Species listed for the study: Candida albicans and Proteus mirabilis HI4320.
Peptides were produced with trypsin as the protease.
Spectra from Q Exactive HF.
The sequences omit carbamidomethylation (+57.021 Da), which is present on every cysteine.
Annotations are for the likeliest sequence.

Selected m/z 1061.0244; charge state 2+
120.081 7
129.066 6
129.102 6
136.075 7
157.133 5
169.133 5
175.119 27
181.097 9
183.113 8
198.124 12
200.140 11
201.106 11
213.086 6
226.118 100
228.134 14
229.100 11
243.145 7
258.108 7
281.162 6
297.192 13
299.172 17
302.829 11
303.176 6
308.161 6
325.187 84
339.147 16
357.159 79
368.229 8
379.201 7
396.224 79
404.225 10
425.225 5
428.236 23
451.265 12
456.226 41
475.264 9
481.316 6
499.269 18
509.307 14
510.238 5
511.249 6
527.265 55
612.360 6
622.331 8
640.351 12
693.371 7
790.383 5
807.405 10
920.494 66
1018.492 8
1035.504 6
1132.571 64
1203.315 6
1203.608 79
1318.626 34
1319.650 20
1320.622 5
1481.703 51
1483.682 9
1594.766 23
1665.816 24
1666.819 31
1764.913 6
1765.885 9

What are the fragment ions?
120.081 is imm F, 129.066 is int GA, 136.075 is imm Y, 175.119 is y1, 198.124 is int PQ-CO, 200.140 is int QV-CO, 201.106 is a2, 213.086 is int PD, 226.118 is int PQ, 228.134 is int QV, 229.100 is b2, 299.172 is int QVA, 303.176 is y3, 325.187 is int PQV, 339.147 is b3-H2O, 357.159 is b3, 396.224 is int PQVA, 404.225 is y4, 456.226 is b4, 475.264 is y5, 499.269 is a5, 509.307 is int PQVAI, 510.238 is b5-NH3, 511.249 is int PDINA, 527.265 is b5, 622.331 is y6, 640.351 is b6, 693.371 is y7, 790.383 is y8-NH3, 807.405 is y8, 920.494 is y9, 1018.492 is y10-NH3, 1132.571 is y11, 1203.608 is y12, 1318.626 is y13, 1481.703 is y14, 1594.766 is y15, 1665.816 is y16, 1666.819 is y16 13C, 1764.913 is y17

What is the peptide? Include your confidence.
MPQVAIYDAPDINAFATGAR (secure)

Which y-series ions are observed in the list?
y1, y3, y4, y5, y6, y7, y8, y9, y11, y12, y13, y14, y15, y16 and y17.

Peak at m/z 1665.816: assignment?
m/z 1665.816 is identified as y16, representing the last 16 residues (AIYDAPDINAFATGAR), charge 1+.

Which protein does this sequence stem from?
Protease HtpX (htpX, B4ETJ0, Proteus mirabilis), residues 93 to 112.

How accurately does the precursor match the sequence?
Error -0.9 ppm vs. calculated m/z 1061.0253.